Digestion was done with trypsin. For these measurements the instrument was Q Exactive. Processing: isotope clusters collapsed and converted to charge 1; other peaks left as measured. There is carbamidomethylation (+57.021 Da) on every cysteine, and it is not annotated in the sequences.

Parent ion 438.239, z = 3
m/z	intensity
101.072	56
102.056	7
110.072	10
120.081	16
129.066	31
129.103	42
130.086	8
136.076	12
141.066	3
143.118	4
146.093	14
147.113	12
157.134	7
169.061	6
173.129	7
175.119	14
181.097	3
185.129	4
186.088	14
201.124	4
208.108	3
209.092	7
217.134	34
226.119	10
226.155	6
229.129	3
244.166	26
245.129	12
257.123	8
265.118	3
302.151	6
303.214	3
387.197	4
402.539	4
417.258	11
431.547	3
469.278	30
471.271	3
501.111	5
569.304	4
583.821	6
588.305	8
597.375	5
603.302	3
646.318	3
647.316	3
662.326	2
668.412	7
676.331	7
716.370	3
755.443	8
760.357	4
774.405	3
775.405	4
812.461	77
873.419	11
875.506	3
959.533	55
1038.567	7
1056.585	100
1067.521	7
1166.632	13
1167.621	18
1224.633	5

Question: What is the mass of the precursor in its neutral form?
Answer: With 1.00728 as the proton mass, (m/z − 1.00728) × 3 = 1311.695 Da.

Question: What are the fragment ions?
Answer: 1056.59 -> y10, 812.46 -> y8, 101.07 -> a2, 959.53 -> y9, 129.10 -> y1-H2O, 217.13 -> int PF-CO, 129.07 -> b2, 469.28 -> y4, 244.17 -> y2, 1167.62 -> y11-NH3, 120.08 -> F immonium, 186.09 -> int GQ, 1166.63 -> y11-H2O, 245.13 -> int PF, 147.11 -> y1, 226.12 -> int QP, 755.44 -> y7, 257.12 -> b3, 130.09 -> y1-NH3, 668.41 -> y6, 1038.57 -> y10-H2O, 226.16 -> y2-H2O, 302.15 -> int PFG, 583.82 -> y11-H2O++, 597.38 -> y5, 1224.63 -> y12-NH3, 229.13 -> a3

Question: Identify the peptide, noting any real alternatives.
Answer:
1. AGQPFGSAKPQPK - firm, 99%